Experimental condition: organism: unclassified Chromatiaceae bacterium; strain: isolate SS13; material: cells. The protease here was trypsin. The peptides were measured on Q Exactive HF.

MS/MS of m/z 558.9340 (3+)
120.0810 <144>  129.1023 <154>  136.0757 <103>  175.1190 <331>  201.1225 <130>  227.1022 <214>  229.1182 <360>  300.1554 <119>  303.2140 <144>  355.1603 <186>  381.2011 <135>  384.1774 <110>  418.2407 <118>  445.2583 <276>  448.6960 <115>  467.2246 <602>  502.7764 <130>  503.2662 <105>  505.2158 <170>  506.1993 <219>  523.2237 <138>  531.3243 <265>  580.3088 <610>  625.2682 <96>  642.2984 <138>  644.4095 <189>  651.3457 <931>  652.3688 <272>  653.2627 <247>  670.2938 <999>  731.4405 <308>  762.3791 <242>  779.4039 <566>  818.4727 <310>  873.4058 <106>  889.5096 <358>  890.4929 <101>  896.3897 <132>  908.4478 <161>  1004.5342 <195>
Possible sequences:
1. QAHADFPEQAIYER (99%)
Mods: none; Elemental formula: C74H107N21O24; Monoisotopic mass: 1673.7798 Da; Intensity explained: 63%; Precursor neutral mass: 1673.780 Da; Residues the ladder does not order: Q1-D5, Y12-E13
Fragment assignments: 670.2938 = b6; 651.3457 = y5; 580.3088 = y4; 467.2246 = y3; 779.4039 = y6; 175.1190 = y1; 653.2627 = b6-NH3; 762.3791 = y6-NH3; 506.1993 = b5-NH3; 227.1022 = PE internal; 355.1603 = PEQ internal; 505.2158 = b5-H2O; 908.4478 = y7; 120.0810 = immonium F; 642.2984 = a6; 523.2237 = b5; 381.2011 = y6-H2O^2+; 896.3897 = b8; 448.6960 = b8^2+; 384.1774 = b7^2+; 136.0757 = immonium Y